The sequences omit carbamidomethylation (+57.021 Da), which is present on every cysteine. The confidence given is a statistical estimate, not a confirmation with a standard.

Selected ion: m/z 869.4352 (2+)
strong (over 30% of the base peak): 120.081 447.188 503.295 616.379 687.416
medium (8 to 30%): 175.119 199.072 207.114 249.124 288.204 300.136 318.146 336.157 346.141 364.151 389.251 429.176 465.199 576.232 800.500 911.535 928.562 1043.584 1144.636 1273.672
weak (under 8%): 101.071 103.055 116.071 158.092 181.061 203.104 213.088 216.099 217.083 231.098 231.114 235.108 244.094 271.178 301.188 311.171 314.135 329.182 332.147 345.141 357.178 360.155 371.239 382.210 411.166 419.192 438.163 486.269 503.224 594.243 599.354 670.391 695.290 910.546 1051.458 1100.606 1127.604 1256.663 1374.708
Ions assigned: y1 +R (175.119), y2 +I (288.204), y3 +T (389.251), y4 +N (503.295), y5 +I (616.379), y6 +A (687.416), y7 +L (800.500), y8 +Q (928.562), y9 +D (1043.584), y10 +T (1144.636), y11 +E (1273.672), b2 +(ac)-SS (217.083), b3 +F (364.151), b4 +T (465.199), b5 +E (594.243), b6 +T (695.290), b9 +DQL (1051.458), y1-NH3 (158.092), y2-NH3 (271.178), y3-H2O (371.239), y4-NH3 (486.269), y5-NH3 (599.354), y6-NH3 (670.391), y8-H2O (910.546), y8-NH3 (911.535), y10-NH3 (1127.604), b2-H2O (199.072), b3-H2O (346.141), b4-H2O (447.188), b5-H2O (576.232), a3 (336.157), int TE-CO (203.104), int SF-CO (207.114), int TE-H2O (213.088), int NT (216.099), int TE (231.098), int FT-H2O (231.114), int SF (235.108), int DQ (244.094), int FT (249.124), int INT-H2O (311.171), int TET-H2O (314.135), int INT (329.182), int TET (332.147), int TDQ (345.141), int DQL (357.178), immonium Q (101.071), immonium F (120.081)
Match: (ac)-SSFTETDQLAINTIR (99%)
PTMs: acetylation on the N-terminus
Elemental formula: C74H120N20O28
Theoretical neutral mass: 1736.8581 Da
Precursor error: -1.3 ppm
Explained intensity: 88%
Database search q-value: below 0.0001
Source protein: Transketolase (NCU01328, F5HDV2)
Protein's organism: Neurospora crassa

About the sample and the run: The sample analysed here came from Neurospora crassa. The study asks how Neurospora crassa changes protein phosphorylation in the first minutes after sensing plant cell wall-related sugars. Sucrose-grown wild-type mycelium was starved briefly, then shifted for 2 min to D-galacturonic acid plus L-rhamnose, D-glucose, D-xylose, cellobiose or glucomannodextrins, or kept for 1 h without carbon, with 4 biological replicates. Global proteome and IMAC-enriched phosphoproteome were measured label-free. Sample conditions: strain: FGSC 2489; genotype: wild type; medium: Vogel's salts, pre-grown on 2% sucrose; treatment: D-xylose; dose: 2 mM; time: 2 minute. Proteolysis was carried out with trypsin. The data come from Q Exactive.